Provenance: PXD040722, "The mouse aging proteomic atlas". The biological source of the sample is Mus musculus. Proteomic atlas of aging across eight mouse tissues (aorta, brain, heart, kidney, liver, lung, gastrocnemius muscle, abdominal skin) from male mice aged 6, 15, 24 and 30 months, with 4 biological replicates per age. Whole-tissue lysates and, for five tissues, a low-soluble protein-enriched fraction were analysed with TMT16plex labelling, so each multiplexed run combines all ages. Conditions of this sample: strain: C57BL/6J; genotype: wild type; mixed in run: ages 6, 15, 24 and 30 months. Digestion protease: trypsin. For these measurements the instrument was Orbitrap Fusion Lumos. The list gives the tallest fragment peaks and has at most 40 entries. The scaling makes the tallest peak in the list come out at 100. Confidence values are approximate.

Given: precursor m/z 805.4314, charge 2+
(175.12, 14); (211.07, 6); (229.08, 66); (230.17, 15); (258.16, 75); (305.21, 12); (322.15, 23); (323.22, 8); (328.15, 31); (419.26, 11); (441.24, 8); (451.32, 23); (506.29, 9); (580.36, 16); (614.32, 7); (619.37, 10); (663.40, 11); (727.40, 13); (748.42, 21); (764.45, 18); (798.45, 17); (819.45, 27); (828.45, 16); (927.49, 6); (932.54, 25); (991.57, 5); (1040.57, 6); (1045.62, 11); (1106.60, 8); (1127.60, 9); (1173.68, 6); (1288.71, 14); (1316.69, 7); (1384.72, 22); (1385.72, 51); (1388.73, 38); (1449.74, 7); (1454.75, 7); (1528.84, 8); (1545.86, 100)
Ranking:
- [TMTpro]-NSLEALLQDM[Oxidation]R, confident
PTMs: a TMTpro tag on the N-terminus and oxidation on M10 | Theoretical neutral mass: 1608.8466 Da | Mass error: +1.0 ppm | Matched intensity: 39% | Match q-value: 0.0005 | Source protein: Serine/threonine-protein kinase VRK3 (Vrk3, Q8K3G5) | Protein positions: 430-440 | Stretches of unproven order: none
Fragment assignments: {"y1": 175.12, "y2": 322.15, "b1": 419.26, "b2": 506.29, "b3": 619.37, "b4": 748.42, "b5": 819.45, "b6": 932.54, "b7": 1045.62, "b8": 1173.68, "b9": 1288.71, "y2-CH4SO": 258.16, "y5-CH4SO": 614.32, "y7-CH4SO": 798.45, "y8-CH4SO": 927.49, "y9-CH4SO": 1040.57, "y10-CH4SO": 1127.60, "whole tag": 305.21}